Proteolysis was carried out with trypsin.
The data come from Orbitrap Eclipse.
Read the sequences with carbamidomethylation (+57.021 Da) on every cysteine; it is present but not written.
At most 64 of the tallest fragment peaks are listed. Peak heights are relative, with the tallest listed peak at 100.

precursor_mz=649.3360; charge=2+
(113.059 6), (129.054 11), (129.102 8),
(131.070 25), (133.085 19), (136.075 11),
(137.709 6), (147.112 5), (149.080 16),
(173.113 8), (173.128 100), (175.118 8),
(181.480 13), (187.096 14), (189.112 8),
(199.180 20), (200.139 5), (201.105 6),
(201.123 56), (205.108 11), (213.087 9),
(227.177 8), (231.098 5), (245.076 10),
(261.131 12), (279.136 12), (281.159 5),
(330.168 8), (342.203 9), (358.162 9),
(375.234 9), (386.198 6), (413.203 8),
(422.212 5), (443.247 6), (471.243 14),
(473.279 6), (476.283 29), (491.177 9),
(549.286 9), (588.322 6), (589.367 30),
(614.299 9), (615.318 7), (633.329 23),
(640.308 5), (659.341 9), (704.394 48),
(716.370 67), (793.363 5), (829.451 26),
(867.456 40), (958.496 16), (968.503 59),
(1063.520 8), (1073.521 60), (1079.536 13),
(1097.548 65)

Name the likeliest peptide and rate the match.
- SLETYDITTVR (99%)

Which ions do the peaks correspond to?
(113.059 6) ?, (129.054 11) ?, (129.102 8) ?,
(131.070 25) ?, (133.085 19) ?, (136.075 11) immonium Y,
(137.709 6) ?, (147.112 5) ?, (149.080 16) ?,
(173.113 8) ?, (173.128 100) a2, (175.118 8) y1,
(181.480 13) ?, (187.096 14) ?, (189.112 8) ?,
(199.180 20) ?, (200.139 5) ?, (201.105 6) ?,
(201.123 56) b2, (205.108 11) ?, (213.087 9) int ET-H2O,
(227.177 8) ?, (231.098 5) int ET, (245.076 10) ?,
(261.131 12) ?, (279.136 12) ?, (281.159 5) ?,
(330.168 8) b3, (342.203 9) ?, (358.162 9) ?,
(375.234 9) y3, (386.198 6) ?, (413.203 8) b4-H2O,
(422.212 5) ?, (443.247 6) ?, (471.243 14) ?,
(473.279 6) ?, (476.283 29) y4, (491.177 9) ?,
(549.286 9) ?, (588.322 6) ?, (589.367 30) y5,
(614.299 9) ?, (615.318 7) ?, (633.329 23) ?,
(640.308 5) ?, (659.341 9) ?, (704.394 48) y6,
(716.370 67) ?, (793.363 5) ?, (829.451 26) ?,
(867.456 40) y7, (958.496 16) ?, (968.503 59) y8,
(1063.520 8) ?, (1073.521 60) ?, (1079.536 13) y9-H2O,
(1097.548 65) y9

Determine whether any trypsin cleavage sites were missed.
Missed cleavages: none.